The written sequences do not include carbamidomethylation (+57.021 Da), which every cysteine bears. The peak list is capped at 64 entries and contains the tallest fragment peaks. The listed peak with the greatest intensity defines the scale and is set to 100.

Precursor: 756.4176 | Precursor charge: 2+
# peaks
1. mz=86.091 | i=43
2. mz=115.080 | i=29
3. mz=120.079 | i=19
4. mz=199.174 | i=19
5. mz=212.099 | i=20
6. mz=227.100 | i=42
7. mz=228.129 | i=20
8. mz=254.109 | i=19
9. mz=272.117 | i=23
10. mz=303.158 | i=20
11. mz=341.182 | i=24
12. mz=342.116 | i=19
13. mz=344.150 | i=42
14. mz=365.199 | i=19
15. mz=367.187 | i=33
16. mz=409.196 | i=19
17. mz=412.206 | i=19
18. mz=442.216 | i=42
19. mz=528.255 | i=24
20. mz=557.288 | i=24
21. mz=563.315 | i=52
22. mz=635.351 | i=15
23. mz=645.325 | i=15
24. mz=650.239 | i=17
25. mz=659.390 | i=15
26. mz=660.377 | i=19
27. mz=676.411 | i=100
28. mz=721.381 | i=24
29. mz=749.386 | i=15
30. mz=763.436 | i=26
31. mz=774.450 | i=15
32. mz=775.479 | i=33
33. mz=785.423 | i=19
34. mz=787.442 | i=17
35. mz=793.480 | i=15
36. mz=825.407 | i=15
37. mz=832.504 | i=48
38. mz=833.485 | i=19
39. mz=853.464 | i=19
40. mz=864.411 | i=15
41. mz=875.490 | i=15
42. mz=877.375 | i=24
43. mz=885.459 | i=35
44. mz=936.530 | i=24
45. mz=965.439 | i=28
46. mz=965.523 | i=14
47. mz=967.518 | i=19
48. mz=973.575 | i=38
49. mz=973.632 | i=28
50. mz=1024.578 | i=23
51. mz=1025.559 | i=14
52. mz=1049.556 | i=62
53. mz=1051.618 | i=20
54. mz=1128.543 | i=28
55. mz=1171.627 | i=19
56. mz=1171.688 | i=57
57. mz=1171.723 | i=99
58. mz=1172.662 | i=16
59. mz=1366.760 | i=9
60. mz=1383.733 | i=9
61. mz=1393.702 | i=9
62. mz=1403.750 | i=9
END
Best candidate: GGPEPTPLVQTFLR (prob. 90%)
PTMs: none | Chemical formula: C69H110N18O20 | Calculated monoisotopic mass: 1510.8144 Da | Precursor error: +4.1 ppm | Bond coverage: 4 of 13 | Protein match: Vitamin K-dependent gamma-carboxylase (GGCX, P38435) | Residues: 648-661 | Organism: Homo sapiens | Measured neutral mass: 1510.821 Da | Residues the ladder does not order: G1-P3, P5-T6, P7-L8, V9-R14
Fragment assignments: 1171.688 = y10 | 973.575 = y8 | 763.436 = y6 | 721.381 = a8 | 212.099 = b3 | 120.079 = immonium F | 749.386 = b8

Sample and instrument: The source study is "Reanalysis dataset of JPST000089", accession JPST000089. The sample derives from Homo sapiens. Sample details: strain: TIG-120; material: dermal fibroblast cells. Protease for the digest: trypsin. Note that the instrument was TripleTOF 5600.